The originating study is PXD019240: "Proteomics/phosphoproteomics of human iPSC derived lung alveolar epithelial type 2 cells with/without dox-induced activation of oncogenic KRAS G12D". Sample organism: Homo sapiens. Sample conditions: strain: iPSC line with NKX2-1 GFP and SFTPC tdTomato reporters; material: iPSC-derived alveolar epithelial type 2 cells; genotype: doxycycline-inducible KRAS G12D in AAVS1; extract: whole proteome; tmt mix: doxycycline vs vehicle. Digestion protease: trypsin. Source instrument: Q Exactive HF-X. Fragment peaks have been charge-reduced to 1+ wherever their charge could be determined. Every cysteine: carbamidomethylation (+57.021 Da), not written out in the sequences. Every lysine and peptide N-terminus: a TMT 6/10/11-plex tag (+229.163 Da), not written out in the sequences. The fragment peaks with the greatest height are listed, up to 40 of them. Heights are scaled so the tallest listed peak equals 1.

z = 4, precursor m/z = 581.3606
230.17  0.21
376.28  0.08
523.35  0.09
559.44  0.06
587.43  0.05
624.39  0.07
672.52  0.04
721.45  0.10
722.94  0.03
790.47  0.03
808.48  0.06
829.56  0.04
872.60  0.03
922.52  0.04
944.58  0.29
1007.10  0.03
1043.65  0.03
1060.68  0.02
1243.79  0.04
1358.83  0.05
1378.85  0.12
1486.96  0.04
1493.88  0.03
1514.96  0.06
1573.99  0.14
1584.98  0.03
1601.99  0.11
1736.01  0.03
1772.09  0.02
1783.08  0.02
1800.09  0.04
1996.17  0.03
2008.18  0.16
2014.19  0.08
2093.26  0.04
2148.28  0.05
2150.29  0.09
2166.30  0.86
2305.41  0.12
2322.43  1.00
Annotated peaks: 376.28 [y1], 523.35 [y2], 624.39 [y3], 721.45 [y4], 808.48 [y5], 922.52 [y6], 1378.85 [y8], 1493.88 [y9], 1736.01 [y11], 587.43 [b1], 829.56 [b3], 944.58 [b4], 1043.65 [b5], 1514.96 [b7], 1601.99 [b8], 1800.09 [b10], 790.47 [y5-H2O], 1783.08 [b10-NH3], 559.44 [a1], 672.52 [a2], 1486.96 [a7], 1573.99 [a8], 1772.09 [a10], 2322.43 [precursor], 230.17 [tag ion]
ID: KLEDVKNSPTFK
Match probability: 99%
Runners-up: none
Formula: C95[13C]16H184N20[15N]4O28
Calculated monoisotopic mass: 2321.4130 Da
Precursor error: +0.1 ppm
Explained intensity: 63%
Protein's organism: Homo sapiens
Measured neutral mass: 2321.413 Da
Residues whose order the peaks leave open: L2-E3